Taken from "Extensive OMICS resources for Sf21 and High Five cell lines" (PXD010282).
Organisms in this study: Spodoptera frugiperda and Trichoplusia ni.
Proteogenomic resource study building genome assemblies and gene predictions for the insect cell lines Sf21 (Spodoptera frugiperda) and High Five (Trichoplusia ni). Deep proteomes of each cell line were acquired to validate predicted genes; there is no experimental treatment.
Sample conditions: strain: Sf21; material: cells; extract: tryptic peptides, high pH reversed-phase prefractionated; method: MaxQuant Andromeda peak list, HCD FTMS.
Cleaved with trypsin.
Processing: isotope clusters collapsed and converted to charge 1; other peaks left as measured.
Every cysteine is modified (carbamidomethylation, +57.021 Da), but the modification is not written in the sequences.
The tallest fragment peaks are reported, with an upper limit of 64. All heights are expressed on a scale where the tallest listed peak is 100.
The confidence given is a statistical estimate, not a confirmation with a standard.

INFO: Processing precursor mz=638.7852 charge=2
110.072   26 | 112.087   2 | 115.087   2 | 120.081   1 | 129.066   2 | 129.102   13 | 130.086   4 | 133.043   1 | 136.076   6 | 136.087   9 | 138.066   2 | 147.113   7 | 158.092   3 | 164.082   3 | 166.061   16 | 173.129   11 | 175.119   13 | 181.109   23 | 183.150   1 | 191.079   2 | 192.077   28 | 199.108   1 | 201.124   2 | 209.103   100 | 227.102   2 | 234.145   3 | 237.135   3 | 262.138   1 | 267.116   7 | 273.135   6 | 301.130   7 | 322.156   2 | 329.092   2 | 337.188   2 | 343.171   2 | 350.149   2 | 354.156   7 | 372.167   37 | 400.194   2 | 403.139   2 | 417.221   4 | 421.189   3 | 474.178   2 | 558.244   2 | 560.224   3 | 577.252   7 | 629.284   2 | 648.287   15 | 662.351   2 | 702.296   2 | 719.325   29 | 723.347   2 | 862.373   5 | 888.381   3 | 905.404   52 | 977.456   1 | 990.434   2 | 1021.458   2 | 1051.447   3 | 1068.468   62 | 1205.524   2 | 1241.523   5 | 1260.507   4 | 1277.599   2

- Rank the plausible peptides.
  AHYWAACGGGAR
ID confidence: 0.99

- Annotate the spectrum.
  110.07 -> imm(H), 112.09 -> imm(R-17), 129.07 -> int GA, 133.04 -> imm(C(cam)), 136.08 -> imm(Y), 158.09 -> y1-17, 175.12 -> y1, 181.11 -> a2, 209.10 -> b2, 273.14 -> int HY-28, 301.13 -> int HY, 322.16 -> int YW-28, 343.17 -> y4-17, 350.15 -> int YW, 354.16 -> b3-18, 372.17 -> b3, 400.19 -> y5-17, 417.22 -> y5, 421.19 -> int YWA, 558.24 -> b4, 560.22 -> y6-17, 577.25 -> y6, 629.28 -> b5, 648.29 -> y7, 702.30 -> y8-17, 719.33 -> y8, 888.38 -> y9-17, 905.40 -> y9, 1051.45 -> y10-17, 1068.47 -> y10, 1205.52 -> y11

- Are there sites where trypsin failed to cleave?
  No missed sites.

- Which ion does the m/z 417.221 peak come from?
  You are looking at y5 at m/z 417.221, which corresponds to the last 5 residues (GGGAR), charge 1+.